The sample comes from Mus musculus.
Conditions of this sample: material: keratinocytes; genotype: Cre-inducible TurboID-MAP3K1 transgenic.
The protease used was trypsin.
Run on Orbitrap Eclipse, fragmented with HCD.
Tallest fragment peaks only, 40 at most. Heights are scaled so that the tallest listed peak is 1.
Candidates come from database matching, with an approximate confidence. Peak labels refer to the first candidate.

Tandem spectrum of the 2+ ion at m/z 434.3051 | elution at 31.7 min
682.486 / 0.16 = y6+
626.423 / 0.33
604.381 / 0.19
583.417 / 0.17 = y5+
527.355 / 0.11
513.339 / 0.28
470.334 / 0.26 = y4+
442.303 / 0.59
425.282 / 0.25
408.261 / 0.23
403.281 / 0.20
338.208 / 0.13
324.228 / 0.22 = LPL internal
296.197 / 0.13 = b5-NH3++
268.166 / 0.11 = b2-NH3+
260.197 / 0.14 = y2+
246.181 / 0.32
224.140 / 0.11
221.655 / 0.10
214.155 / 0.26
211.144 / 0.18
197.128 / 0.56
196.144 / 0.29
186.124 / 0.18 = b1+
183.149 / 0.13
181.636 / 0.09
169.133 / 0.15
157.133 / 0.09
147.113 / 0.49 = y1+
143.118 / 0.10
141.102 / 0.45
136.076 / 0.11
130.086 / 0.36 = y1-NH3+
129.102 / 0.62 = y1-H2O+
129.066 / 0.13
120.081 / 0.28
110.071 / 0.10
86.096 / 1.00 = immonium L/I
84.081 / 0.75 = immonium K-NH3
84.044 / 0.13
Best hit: [Carbamidomethyl]-KVLPLLK [75%] or K[Carbamidomethyl]VLPLLK [15%]
Too few site-determining ions to place the modification firmly.